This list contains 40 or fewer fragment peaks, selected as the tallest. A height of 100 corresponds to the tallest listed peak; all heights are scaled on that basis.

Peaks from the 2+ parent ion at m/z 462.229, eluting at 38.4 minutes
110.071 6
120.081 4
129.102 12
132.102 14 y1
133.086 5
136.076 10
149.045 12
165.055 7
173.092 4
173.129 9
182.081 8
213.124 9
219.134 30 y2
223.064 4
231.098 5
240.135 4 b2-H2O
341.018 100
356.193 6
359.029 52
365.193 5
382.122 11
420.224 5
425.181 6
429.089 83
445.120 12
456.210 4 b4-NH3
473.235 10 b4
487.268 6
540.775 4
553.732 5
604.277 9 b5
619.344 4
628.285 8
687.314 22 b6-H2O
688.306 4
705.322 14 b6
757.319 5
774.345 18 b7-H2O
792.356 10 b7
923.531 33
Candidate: KETNMTSL
Confidence in the match: confident
Other contenders: none
Modified residues: none; Elemental formula: C37H66N10O15S; Calculated mass: 922.4430 Da; Matched intensity: 24%; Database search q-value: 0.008; Protein match: A-kinase anchor protein 9 (AKAP9, Q99996); Location: 2722-2729; Protein's organism: Homo sapiens

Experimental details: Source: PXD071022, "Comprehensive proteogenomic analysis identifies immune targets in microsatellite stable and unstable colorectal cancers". Sample species: Homo sapiens. Sample conditions: material: primary tumor tissue (colon); clinical group: colorectal adenocarcinoma; extract: HLA class I peptides (W6/32 immunoprecipitation). Digestion enzyme: none used. Measured on Orbitrap Ascend.